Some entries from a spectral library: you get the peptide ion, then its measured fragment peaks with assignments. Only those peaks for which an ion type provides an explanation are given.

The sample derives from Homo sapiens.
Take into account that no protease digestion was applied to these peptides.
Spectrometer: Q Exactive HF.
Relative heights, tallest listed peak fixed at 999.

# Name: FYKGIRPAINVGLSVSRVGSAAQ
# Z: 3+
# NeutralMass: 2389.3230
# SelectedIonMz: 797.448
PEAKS
171.113 Th, 38 internal GI
218.114 Th, 170 y2
271.141 Th, 47 y3-H2O
283.144 Th, 205 a2
580.832 Th, 110 b10++
650.366 Th, 69 b12-NH3++
715.418 Th, 128 b13++
775.404 Th, 416 y8
874.472 Th, 236 y9
961.507 Th, 905 y10
976.553 Th, 237 y20++
1042.603 Th, 308 b20-H2O++
1074.590 Th, 109 y11
1114.132 Th, 74 b22-NH3++
1122.636 Th, 259 b22++
1131.617 Th, 558 y12
1316.755 Th, 171 b12
1859.059 Th, 232 b17
1952.120 Th, 836 y20
2080.194 Th, 999 y21
2145.216 Th, 171 a21
2173.217 Th, 465 b21
2216.256 Th, 581 a22
2244.264 Th, 904 b22
Probability correct: 99%

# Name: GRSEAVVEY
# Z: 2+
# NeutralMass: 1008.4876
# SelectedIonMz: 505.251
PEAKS
72.082 Th, 546 immonium V
84.045 Th, 98 immonium E-H2O
102.056 Th, 241 immonium E
136.076 Th, 363 immonium Y
182.081 Th, 842 y1
201.124 Th, 73 internal VE-CO
214.131 Th, 17 b2
229.118 Th, 148 internal VE
293.113 Th, 712 y2-H2O
300.660 Th, 31 b6++
311.124 Th, 33 y2
430.205 Th, 34 b4
501.243 Th, 153 b5
572.315 Th, 225 a6
600.310 Th, 999 b6
671.384 Th, 487 a7
699.379 Th, 848 b7
800.426 Th, 203 a8
828.422 Th, 636 b8
Probability correct: 99%